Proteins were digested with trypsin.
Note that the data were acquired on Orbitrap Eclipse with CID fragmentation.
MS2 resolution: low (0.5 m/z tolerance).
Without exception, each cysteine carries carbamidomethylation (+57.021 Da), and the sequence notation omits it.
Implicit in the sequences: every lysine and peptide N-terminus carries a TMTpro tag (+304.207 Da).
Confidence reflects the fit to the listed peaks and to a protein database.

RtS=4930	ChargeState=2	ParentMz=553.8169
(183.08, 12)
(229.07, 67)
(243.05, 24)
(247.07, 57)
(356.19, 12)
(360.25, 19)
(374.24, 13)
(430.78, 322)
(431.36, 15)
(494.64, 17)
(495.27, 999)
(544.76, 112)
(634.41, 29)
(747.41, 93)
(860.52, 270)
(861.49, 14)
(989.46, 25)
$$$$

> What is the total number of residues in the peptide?
Peptide length = 7 residues.

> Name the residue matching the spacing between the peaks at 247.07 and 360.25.
Gap 113.18: leucine or isoleucine (L/I), residue mass 113.08.

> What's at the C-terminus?
The residue is valine (V).

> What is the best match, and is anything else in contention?
#1 EAELLEV | secure

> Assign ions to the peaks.
860.52 is b5 | 544.76 is p-H2O 2+ | 747.41 is b4 | 229.07 is y2-H2O | 247.07 is y2 | 634.41 is b3 | 989.46 is b6 | 360.25 is y3 | 861.49 is b5 13C

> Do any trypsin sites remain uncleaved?
There are none.

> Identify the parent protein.
Ribosome-recycling factor (frr, A0A291QH91), residues 179 to 185.

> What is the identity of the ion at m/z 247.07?
The peak at m/z 247.07 belongs to y2, i.e. the last 2 residues (EV), charge 1+.